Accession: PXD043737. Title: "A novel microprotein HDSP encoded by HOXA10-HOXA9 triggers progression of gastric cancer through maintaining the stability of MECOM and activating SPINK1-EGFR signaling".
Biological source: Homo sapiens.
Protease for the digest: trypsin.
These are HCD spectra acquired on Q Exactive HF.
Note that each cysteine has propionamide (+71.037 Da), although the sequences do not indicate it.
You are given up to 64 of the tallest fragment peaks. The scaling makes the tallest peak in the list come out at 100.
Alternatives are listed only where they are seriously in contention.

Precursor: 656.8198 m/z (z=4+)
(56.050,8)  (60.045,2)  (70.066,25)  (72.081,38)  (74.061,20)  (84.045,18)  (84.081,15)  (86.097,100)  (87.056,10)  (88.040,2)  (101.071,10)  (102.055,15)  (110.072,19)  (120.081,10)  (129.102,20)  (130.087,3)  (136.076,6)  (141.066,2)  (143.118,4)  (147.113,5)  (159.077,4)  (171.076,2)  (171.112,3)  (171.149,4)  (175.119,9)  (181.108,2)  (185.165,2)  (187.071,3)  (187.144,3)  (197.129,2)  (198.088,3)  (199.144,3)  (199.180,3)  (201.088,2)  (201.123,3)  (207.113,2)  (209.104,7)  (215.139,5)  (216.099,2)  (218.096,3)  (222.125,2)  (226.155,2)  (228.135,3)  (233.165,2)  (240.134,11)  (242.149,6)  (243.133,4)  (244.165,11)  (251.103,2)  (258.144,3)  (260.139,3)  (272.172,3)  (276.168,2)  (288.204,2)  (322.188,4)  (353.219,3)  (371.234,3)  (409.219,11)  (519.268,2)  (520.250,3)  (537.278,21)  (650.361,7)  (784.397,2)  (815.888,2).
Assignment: EKLQEEM(ox)LQREEAENTLQSFR [highly likely]
Modifications: oxidation on M7
Monoisotopic mass: 2623.2548 Da
Protein match: Vimentin (VIM, P08670)
Precursor neutral mass: 2623.250 Da
Order taken from the database: E1-K2, L3-A13, E14-T16
Explained peaks: 175.119 -> y1 | 322.188 -> y2 | 409.219 -> y3 | 537.278 -> y4 | 650.361 -> y5 | 258.144 -> b2 | 815.888 -> b13^2 | 519.268 -> y4-H2O | 520.250 -> y4-NH3 | 260.139 -> y4-H2O^2 | 240.134 -> b2-H2O | 353.219 -> b3-H2O | 102.055 -> a1 | 187.144 -> internal TL-CO | 197.129 -> internal TL-H2O | 198.088 -> internal NT-H2O | 201.088 -> internal EA | 215.139 -> internal TL | 216.099 -> internal NT | 242.149 -> internal LQ | 60.045 -> S immonium | 74.061 -> T immonium | 84.045 -> E-H2O immonium | 84.081 -> K-NH3 immonium | 86.097 -> L/I immonium | 87.056 -> N immonium | 101.071 -> Q immonium | 120.081 -> F immonium